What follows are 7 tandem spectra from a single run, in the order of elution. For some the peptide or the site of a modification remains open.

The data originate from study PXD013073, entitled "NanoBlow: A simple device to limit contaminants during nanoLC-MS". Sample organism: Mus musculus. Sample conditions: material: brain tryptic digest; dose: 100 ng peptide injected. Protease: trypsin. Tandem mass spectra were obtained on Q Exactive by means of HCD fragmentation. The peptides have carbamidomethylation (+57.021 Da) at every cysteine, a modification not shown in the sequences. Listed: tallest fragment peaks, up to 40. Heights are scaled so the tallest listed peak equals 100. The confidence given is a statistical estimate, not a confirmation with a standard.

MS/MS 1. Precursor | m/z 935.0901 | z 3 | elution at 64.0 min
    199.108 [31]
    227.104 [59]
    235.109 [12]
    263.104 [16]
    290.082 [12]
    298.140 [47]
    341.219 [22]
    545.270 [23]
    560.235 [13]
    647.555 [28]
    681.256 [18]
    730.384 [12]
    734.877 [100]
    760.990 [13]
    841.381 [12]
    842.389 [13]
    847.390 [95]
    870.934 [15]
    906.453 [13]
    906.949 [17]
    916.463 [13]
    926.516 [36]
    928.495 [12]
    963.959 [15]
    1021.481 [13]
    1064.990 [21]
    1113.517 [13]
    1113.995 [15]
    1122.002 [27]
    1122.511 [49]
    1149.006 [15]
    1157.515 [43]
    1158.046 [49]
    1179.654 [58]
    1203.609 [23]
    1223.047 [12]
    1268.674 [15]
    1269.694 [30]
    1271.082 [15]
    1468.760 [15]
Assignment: FDPEAN(+0.98)SDDACTYHPGVPVFHDALK
Assignment confidence: high, 85%
Other contenders: none found
Backbone bonds with an ion: 11 of 24; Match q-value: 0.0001; Observed mass: 2802.248 Da; Residues the ladder does not order: F1-D2, P3-E4, C11-H14, P15-V17, P18-V19, F20-K25
Identified fragments:
a(2) 235.109
b(2) 263.104
int PEA 298.140
b(5) 560.235
y(6) 730.384
y(15)²⁺ 870.934
y(16)²⁺ 906.453
y(16)²⁺ iso1 906.949
y(8) 926.516
y(17)²⁺ 963.959
y(18)²⁺ 1021.481
y(19)²⁺ 1064.990
y(20)-H2O²⁺ 1113.517
y(20)-NH3²⁺ 1113.995
y(20)²⁺ 1122.511
y(21)-H2O²⁺ 1149.006
y(21)²⁺ 1158.046
y(11) 1179.654
y(23)²⁺ 1271.082

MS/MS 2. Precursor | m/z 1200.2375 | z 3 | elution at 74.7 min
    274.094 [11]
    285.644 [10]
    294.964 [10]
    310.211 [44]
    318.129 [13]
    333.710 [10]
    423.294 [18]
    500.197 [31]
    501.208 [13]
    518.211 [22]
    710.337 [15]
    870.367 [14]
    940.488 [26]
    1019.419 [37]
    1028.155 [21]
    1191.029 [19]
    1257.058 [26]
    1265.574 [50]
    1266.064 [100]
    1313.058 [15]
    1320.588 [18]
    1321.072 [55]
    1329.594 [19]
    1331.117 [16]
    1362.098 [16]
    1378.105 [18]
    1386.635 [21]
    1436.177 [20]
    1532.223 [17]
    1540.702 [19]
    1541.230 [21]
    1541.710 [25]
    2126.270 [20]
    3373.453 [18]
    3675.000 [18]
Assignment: EATDTPIVIQPASATETTQLTADSHPSYHTDGFN(-17.03)
Assignment confidence: very low, 20%
Other contenders: EATDTPIVIQPASATETTQ(-17.03)LTADSHPSYHTDGFN, very low, 10%
Too few site-determining ions to place the modification firmly.
Observed mass: 3597.691 Da
Identified fragments for the first candidate:
int PIV 310.211
int TDT 318.129
b(5)-H2O 500.197
b(5) 518.211
b(7)-H2O 710.337
b(9) 940.488
y(24)-H2O²⁺ 1257.058
y(24)²⁺ 1266.064
y(25)-H2O²⁺ 1321.072
y(26)-NH3²⁺ 1378.105
y(26)²⁺ 1386.635
y(27)²⁺ 1436.177
b(29)²⁺ 1532.223
y(29)²⁺ 1541.230

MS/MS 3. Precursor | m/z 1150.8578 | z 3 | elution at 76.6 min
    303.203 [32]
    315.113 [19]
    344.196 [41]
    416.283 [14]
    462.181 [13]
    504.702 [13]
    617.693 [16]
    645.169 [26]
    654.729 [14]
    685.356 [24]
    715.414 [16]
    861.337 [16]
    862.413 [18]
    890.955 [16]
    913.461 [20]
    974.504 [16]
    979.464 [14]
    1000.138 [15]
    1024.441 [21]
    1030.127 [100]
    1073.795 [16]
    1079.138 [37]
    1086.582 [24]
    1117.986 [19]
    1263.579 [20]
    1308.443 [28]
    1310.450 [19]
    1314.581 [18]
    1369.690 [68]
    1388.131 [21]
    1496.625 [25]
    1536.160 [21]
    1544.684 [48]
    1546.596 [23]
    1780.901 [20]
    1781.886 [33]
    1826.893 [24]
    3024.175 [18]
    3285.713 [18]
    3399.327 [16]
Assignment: ITFPGCFTNSCCSHPLSNPGELEENNAIGVK picked at isotope +1
Assignment confidence: low, 55%
Other contenders: ITFPGCFTN(+0.98)SCCSHPLSNPGELEENNAIGVK, very low, 25%
Deamidation and a 13C precursor both add about 1 Da.
Observed mass: 3449.552 Da (M+1 peak)
Identified fragments for the first candidate:
y(3) 303.203
int PGC 315.113
b(3)-H2O 344.196
y(4) 416.283
int FPGC 462.181
y(13)²⁺ 685.356
y(7) 715.414
y(17)²⁺ 890.955
y(28)³⁺ 1030.127
y(10) 1086.582
b(20)²⁺ 1117.986
y(23)²⁺ 1263.579
y(13) 1369.690
y(28)-NH3²⁺ 1536.160
y(28)²⁺ 1544.684
y(17) 1780.901

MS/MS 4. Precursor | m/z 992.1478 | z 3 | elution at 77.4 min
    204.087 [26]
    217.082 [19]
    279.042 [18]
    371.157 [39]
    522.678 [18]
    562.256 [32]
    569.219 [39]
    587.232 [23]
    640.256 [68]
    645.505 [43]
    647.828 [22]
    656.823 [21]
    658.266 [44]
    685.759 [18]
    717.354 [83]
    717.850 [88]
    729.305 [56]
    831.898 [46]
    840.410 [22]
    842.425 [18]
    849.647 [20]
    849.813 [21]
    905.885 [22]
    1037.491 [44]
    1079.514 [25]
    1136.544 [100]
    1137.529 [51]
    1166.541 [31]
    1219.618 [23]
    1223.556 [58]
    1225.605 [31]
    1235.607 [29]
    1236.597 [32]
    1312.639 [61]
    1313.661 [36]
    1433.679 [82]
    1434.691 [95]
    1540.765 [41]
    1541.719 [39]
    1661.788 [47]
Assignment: APSERPGTSAGTLSPMPLGESGEDDVFLR picked at isotope +1
Assignment confidence: low, 60%
Other contenders: none found
Observed mass: 2973.422 Da (M+1 peak)
Identified fragments:
b(14)-H2O²⁺ 647.828
b(14)²⁺ 656.823
y(13)²⁺ 717.354
y(13)²⁺ iso1 717.850
y(9) 1037.491
y(10) 1166.541
y(11) 1223.556
b(13) 1225.605
b(14) 1312.639
y(13) 1433.679
y(13) iso1 1434.691
b(16) 1540.765
y(15) 1661.788

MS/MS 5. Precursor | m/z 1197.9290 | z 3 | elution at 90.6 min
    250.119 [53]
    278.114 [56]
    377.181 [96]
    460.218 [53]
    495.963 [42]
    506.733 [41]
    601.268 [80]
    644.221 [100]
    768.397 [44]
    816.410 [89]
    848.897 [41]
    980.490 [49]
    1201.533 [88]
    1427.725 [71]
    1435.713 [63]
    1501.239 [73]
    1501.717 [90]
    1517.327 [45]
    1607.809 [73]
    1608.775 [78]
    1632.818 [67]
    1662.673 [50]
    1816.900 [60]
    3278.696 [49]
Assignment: NYVTIMQNNPLTSGLEPSPPQ(+0.98)CDYIRPSLTGK
Assignment confidence: low, 45%
Other contenders: none found
Observed mass: 3590.765 Da
Identified fragments:
a(2) 250.119
b(2) 278.114
b(3) 377.181
b(4)-H2O 460.218
y(13)²⁺ 768.397
y(26)²⁺ 1435.713
y(27)²⁺ 1501.239
y(14) 1632.818
y(16) 1816.900

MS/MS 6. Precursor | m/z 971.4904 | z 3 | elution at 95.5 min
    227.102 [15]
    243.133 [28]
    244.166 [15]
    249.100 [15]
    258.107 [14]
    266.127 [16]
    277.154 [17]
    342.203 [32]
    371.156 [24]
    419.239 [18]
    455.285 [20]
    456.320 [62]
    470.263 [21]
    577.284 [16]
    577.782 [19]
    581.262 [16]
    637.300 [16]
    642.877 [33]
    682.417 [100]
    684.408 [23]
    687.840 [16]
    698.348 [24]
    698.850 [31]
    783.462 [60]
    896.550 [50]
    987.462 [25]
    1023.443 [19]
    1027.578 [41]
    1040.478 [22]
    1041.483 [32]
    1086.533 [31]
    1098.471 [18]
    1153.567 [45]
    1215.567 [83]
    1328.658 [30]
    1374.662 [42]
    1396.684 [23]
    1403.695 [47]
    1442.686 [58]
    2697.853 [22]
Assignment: QHFIQEEQILEIDCTMLTPEPVLK picked at isotope +1
Assignment confidence: low, 50%
Other contenders: QHFIQ(+0.98)EEQILEIDCTMLTPEPVLK, very low, 15%; QHFIQEEQ(+0.98)ILEIDCTMLTPEPVLK, very low, 10%
Observed mass: 2911.449 Da (M+1 peak)
Identified fragments for the first candidate:
int PE 227.102
int LE 243.133
b(2)-NH3 249.100
int QE 258.107
b(2) 266.127
y(4) 456.320
b(9)²⁺ 577.284
b(9)²⁺ iso1 577.782
b(5)-NH3 637.300
y(6) 682.417
b(11)²⁺ 698.348
b(11)²⁺ iso1 698.850
y(7) 783.462
y(8) 896.550
b(8)-NH3 1023.443
y(9) 1027.578
b(8) 1040.478
b(8) iso1 1041.483
b(9) 1153.567
b(23)-NH3²⁺ 1374.662
y(12) 1403.695

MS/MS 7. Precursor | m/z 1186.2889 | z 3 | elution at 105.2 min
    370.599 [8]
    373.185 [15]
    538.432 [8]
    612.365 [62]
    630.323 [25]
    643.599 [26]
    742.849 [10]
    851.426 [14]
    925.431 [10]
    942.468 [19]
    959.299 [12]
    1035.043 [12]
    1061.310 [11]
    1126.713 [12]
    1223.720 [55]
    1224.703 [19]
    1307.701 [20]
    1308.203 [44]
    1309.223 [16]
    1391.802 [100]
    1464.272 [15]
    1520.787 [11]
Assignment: ASNPFLPSGAPPTGPSVTN(+0.98)PFQPAPPATLTLNQLR
Assignment confidence: very low, 35%
Other contenders: ASNPFLPSGAPPTGPSVTNPFQ(+0.98)PAPPATLTLNQLR, very low, 15%
Too few site-determining ions to place the modification firmly.
Observed mass: 3555.845 Da
Identified fragments for the first candidate:
int PFQ 373.185
y(11)²⁺ 612.365
b(6) 630.323
b(10)-NH3 925.431
b(10) 942.468
y(11) 1223.720
y(25)²⁺ 1308.203
y(13) 1391.802
y(29)²⁺ 1464.272
y(30)²⁺ 1520.787